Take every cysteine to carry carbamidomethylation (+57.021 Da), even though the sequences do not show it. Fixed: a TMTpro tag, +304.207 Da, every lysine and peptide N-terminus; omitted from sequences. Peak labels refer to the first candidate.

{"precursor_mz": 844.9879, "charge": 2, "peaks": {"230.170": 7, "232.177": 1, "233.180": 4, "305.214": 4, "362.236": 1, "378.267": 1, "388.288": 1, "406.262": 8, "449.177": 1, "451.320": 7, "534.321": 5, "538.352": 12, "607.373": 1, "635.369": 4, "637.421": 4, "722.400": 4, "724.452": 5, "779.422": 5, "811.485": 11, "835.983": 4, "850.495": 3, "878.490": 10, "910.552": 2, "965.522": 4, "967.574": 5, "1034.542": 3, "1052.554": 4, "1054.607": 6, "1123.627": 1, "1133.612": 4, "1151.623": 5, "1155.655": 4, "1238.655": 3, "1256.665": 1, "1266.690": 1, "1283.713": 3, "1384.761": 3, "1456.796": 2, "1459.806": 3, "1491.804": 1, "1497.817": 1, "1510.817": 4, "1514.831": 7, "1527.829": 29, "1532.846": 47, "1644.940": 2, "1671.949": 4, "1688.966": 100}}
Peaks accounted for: y_1 +K = 451.320; y_2 +S = 538.352; y_3 +V = 637.421; y_4 +S = 724.452; y_5 +S = 811.485; y_6 +V = 910.552; y_7 +G = 967.574; y_8 +S = 1054.607; y_9 +T = 1155.655; y_10 +Q = 1283.713; b_1 +T = 406.262; b_2 +Q = 534.321; b_3 +T = 635.369; b_4 +S = 722.400; b_5 +G = 779.422; b_6 +V = 878.490; b_7 +S = 965.522; b_8 +S = 1052.554; b_9 +V = 1151.623; b_10 +S = 1238.655; y_10-17 = 1266.690; b_8-18 = 1034.542; b_9-18 = 1133.612; a_1 = 378.267; a_3 = 607.373; a_6 = 850.495; a_9 = 1123.627; precursor-18^2+ = 835.983; precursor = 1688.966; whole tag = 305.214
Proposed sequence: TQTSGVSSVSK
Match probability: 0.99
Close rivals: none in contention
PTMs: only the fixed ones; Mass error: +0.6 ppm; Matched intensity: 66%; Backbone bonds with an ion: 10 of 10; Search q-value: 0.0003; Organism: Python bivittatus; Observed mass: 1687.961 Da; Stretches of unproven order: none

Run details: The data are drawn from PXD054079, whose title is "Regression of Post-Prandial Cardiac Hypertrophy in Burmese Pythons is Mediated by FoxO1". Material from Python bivittatus was analysed. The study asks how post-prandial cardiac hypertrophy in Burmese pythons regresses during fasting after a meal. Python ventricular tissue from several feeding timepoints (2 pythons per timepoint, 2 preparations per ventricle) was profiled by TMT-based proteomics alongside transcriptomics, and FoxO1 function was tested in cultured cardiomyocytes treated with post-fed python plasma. The sample: material: heart ventricle tissue; mixed: pooled feeding timepoints (TMT multiplex). Proteolytic enzyme: trypsin. Instrument for these spectra: Q Exactive HF-X. Fragment m/z values are singly charged equivalents where a charge could be assigned, and as recorded otherwise.